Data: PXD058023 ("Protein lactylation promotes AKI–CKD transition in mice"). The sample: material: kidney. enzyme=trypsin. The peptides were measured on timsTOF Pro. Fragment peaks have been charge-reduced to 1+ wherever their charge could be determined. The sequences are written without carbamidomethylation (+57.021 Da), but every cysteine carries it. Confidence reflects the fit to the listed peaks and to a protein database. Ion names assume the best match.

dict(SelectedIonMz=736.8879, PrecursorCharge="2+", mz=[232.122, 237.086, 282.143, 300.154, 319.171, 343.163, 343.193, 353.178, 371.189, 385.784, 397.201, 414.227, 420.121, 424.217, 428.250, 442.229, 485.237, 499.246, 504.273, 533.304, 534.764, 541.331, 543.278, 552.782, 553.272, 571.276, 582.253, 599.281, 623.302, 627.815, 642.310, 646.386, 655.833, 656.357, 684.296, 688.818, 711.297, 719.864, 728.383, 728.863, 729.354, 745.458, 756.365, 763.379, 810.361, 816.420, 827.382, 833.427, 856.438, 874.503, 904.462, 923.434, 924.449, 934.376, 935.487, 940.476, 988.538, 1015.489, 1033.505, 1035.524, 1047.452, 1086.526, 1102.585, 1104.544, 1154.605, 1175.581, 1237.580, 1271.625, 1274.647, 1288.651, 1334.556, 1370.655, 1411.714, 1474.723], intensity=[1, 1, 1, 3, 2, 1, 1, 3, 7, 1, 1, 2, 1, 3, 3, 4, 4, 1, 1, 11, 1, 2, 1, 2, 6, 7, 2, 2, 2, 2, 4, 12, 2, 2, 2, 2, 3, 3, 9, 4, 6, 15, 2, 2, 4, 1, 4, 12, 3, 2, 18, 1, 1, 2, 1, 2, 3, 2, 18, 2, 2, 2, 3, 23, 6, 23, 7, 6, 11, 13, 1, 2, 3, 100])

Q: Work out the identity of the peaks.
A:
y3 319.17
y4 533.30
y5 646.39
y6 745.46
y7 874.50
y8 988.54
y9 1102.59
y11 1288.65
b4 371.19
b5 485.24
b6 599.28
b8 827.38
b9 940.48
b10 1154.61
y9-NH3^2 543.28
y11-NH3 1271.63
b4-H2O 353.18
b6-NH3 582.25
b7-NH3 711.30
b8-NH3 810.36
b9-NH3 923.43
p-NH3^2 728.38
int LGE-H2O 282.14
int LGE 300.15
int NEV 343.16

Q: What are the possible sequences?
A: ALGENNEVLK[hydroxyisobutyryl]SGR [0.90]

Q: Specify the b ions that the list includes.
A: b4, b5, b6, b8, b9 and b10.